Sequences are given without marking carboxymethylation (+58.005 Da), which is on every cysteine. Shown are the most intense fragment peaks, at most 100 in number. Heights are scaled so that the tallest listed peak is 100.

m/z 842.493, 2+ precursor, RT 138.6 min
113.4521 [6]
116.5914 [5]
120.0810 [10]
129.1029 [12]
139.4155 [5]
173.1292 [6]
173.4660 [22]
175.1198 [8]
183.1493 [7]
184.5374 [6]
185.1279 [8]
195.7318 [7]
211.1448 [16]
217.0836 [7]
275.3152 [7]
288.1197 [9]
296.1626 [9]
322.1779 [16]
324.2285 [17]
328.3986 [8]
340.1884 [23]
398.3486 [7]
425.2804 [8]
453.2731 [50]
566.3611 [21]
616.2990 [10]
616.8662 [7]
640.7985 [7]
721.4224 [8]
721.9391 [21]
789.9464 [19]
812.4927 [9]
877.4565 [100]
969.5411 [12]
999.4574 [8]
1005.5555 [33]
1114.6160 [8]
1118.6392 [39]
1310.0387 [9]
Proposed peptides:
1) [Formyl]-LTPLILKPFGNSISR - 0.90
Calculated mass: 1682.9719 Da; Taxon: Homo sapiens; Measured neutral mass: 1682.971 Da; Order not shown by the fragments: L1-P3, P8-S14
Fragment ions:
120.0810 imm. F
175.1198 y1
183.1493 internal PL-28
211.1448 internal PL
322.1779 b3-18
324.2285 internal PLI
340.1884 b3
425.2804 a4
453.2731 b4
566.3611 b5
877.4565 y8
1005.5555 y9
1118.6392 y10

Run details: The sample under study is from Homo sapiens. Sample details: material: immortalized podocytes, streptavidin pulldown; treatment: BioID bait Cdc42; genotype: wild type. Peptides were produced with trypsin as the protease. Instrument of acquisition: Orbitrap Fusion.